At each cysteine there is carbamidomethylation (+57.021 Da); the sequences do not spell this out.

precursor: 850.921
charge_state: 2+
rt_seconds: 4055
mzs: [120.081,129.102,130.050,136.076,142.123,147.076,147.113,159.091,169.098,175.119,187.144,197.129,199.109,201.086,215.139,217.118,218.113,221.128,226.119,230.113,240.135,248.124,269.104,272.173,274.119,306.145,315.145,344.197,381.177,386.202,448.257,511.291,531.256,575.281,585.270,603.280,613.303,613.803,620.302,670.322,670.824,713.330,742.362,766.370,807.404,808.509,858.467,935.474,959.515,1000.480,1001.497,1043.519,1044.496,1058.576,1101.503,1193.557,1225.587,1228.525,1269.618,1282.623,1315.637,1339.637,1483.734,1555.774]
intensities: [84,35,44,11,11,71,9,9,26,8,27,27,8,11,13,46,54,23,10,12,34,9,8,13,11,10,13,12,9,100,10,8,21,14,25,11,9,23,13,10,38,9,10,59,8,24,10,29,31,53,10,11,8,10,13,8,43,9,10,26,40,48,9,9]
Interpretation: LTFGGPQPHPGPEPAAQ
Match probability: 0.99
Alternative assignments: none
PTMs: none
Backbone bonds with an ion: 9 of 16
Protein: AIG1-type G domain-containing protein (NEMVEDRAFT_v1g208361, A7S8D1)
Protein positions: 234-250
Protein's organism: Nematostella vectensis
Measured neutral mass: 1699.827 Da
Cleavage: one end was not made by the enzyme
Order not fixed by the main ion series: L1-T2, P6-Q7, P8-H9, P10-E13, P14-A15
Interpreted peaks: {"imm. F": 120.081, "y1-NH3": 130.050, "y1": 147.076, "PA internal": 169.098, "a2": 187.144, "b2-H2O": 197.129, "y2-NH3": 201.086, "b2": 215.139, "y2": 218.113, "PQ internal": 226.119, "PAA internal": 240.135, "TFG internal": 306.145, "b3-H2O": 344.197, "PGPE internal": 381.177, "y4": 386.202, "y12²⁺": 613.303, "y14²⁺": 670.322, "b15²⁺": 742.362, "y8": 766.370, "b9": 935.474, "y10": 1000.480, "y12": 1225.587, "y13": 1282.623, "b13": 1315.637, "y14": 1339.637, "b15": 1483.734}

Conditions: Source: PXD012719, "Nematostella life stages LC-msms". Origin (species): Nematostella vectensis. Eggs dejellied with cysteine; lysis in 8 M urea/ammonium bicarbonate, DTT/iodoacetamide, trypsin digestion, C18 StageTip desalting; nanoUHPLC 180-min gradient on 50 cm PepMap C18, Q Exactive Plus, data-dependent top-15 HCD. For digestion, trypsin was used. Method used for fragmentation: HCD.